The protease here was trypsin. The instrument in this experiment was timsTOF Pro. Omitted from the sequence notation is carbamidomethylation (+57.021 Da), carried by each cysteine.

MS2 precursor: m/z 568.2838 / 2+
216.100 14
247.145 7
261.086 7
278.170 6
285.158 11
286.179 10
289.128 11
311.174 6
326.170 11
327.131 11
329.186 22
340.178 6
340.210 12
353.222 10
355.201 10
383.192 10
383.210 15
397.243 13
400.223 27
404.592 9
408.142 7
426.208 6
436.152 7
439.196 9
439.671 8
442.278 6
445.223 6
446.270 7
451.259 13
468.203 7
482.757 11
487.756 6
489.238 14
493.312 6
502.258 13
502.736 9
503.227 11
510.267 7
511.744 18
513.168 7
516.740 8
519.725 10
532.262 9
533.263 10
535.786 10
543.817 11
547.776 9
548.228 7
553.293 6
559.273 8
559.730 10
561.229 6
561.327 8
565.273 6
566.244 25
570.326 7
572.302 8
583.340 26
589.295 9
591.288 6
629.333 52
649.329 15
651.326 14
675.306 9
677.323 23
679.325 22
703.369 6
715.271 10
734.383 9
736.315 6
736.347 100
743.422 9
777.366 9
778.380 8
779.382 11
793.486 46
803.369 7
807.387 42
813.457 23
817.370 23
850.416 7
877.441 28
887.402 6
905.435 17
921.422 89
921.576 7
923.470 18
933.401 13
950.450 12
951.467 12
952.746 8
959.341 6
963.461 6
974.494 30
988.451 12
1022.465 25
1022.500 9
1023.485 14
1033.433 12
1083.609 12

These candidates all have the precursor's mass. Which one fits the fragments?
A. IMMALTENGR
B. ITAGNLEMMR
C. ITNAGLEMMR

C - ITNAGLEMMR.

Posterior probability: 99%
Peak labels:
ion	m/z
y2-17	289.128
b3-18	311.174
b3	329.186
b4-17	383.192
b4	400.223
y9-18^2	502.736
y9-17^2	503.227
y9^2	511.744
y4-18	548.228
b6-17	553.293
precursor-18^2	559.273
y4	566.244
b6	570.326
y5	679.325
y6	736.347
y7	807.387
y8	921.422
y9	1022.465